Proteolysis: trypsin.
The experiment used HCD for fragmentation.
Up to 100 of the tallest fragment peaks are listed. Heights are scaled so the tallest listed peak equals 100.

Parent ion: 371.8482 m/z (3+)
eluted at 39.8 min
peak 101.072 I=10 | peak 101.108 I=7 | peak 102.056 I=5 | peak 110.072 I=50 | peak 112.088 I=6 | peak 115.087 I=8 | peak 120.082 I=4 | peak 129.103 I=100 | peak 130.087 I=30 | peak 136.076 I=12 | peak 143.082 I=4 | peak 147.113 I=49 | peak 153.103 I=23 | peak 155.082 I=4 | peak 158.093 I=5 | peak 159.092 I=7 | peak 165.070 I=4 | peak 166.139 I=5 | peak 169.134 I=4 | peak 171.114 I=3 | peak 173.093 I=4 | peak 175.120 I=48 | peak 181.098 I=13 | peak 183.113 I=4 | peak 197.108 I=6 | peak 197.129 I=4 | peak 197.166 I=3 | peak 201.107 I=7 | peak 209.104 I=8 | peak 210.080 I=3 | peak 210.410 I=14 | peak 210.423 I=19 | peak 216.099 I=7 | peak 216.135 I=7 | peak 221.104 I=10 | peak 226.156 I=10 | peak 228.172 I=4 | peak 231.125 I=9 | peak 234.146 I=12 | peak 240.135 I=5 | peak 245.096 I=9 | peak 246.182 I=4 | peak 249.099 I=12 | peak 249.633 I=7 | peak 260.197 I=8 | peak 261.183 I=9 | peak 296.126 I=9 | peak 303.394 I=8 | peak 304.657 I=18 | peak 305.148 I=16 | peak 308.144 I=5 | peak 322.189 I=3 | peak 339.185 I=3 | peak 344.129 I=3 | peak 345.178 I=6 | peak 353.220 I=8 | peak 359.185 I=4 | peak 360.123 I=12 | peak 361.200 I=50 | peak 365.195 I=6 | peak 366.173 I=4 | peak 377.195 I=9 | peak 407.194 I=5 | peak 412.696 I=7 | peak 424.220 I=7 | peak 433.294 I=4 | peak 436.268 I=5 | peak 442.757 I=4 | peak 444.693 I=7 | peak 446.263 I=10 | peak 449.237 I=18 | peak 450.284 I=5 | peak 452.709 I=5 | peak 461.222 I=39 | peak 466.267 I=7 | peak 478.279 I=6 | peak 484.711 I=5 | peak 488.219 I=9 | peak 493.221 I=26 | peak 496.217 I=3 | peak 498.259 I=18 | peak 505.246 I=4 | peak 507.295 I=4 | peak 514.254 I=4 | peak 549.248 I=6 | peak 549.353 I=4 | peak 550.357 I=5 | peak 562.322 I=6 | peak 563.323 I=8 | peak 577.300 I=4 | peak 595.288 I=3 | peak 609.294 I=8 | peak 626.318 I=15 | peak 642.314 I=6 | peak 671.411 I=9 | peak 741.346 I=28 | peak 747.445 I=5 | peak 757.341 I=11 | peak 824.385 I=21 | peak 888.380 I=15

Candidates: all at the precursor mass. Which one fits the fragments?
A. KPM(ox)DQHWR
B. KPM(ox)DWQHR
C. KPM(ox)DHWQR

The answer is A, KPM(ox)DQHWR. Matching b and y ions: 11 for A, 8 for B and 8 for C.

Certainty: high, 99%
What each peak is: 101.072 -> immonium Q | 101.108 -> a1 | 110.072 -> immonium H | 112.088 -> immonium R-NH3 | 158.093 -> y1-NH3 | 159.092 -> immonium W | 175.120 -> y1 | 226.156 -> b2 | 249.633 -> y3++ | 305.148 -> y4-NH3++ | 360.123 -> internal PM(ox)D | 361.200 -> y2 | 366.173 -> parent-NH3+++ | 412.696 -> y6-CH4SO++ | 424.220 -> b4-CH4SO | 444.693 -> y6++ | 461.222 -> y7-CH4SO++ | 484.711 -> y7-NH3++ | 488.219 -> b4 | 493.221 -> y7++ | 498.259 -> y3 | 609.294 -> y4-NH3 | 626.318 -> y4 | 741.346 -> y5 | 824.385 -> y6-CH4SO | 888.380 -> y6
Apparently also in the isolation window: VKHALISQSK, charge 3, m/z 370.89; its peaks: 147.113 -> y1 | 228.172 -> b2 | 234.146 -> y2 | 436.268 -> b4 | 449.237 -> y4 | 549.353 -> b5 | 562.322 -> y5